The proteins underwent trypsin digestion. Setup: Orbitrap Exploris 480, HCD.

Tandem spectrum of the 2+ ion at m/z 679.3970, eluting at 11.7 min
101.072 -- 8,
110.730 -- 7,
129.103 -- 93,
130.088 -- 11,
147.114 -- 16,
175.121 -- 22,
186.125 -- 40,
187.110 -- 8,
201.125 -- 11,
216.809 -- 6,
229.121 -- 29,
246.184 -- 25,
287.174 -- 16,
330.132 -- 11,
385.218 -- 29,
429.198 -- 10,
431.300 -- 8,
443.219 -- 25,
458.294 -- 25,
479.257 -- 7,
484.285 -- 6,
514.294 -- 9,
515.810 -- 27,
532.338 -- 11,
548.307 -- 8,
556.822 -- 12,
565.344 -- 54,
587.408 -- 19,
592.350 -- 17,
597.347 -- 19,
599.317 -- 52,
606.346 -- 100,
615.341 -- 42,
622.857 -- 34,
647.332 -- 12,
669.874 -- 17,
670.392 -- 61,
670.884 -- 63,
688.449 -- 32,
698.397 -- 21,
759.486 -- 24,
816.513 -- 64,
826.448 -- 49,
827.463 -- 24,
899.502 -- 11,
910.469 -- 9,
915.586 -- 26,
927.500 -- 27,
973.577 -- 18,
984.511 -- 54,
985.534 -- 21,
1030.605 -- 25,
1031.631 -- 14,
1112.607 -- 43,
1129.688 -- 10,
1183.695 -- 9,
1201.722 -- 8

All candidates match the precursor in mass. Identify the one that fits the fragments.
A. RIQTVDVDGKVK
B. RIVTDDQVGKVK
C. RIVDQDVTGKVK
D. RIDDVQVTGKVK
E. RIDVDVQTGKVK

E; RIDVDVQTGKVK.

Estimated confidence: 99%
Identified fragments: 606.35 -> b11²⁺, 129.10 -> y1-H2O, 670.88 -> precursor-NH3²⁺, 670.39 -> precursor-H2O²⁺, 984.51 -> b9, 599.32 -> b5, 826.45 -> b7, 1112.61 -> b10, 186.13 -> GK internal, 385.22 -> b3, 229.12 -> ID internal, 927.50 -> b8, 443.22 -> IDVD internal, 246.18 -> y2, 759.49 -> y7, 698.40 -> b6, 597.35 -> b11-H2O²⁺, 973.58 -> y9, 592.35 -> y11-H2O²⁺, 147.11 -> y1, 287.17 -> TGK internal, 556.82 -> b10²⁺, 201.13 -> ID-CO internal, 130.09 -> y1-NH3, 330.13 -> DVD internal, 532.34 -> y5, 899.50 -> a8, 1183.70 -> y11-H2O, 910.47 -> b8-NH3, 548.31 -> b10-NH3²⁺, 101.07 -> Imm-Q, 431.30 -> y4, 484.29 -> b4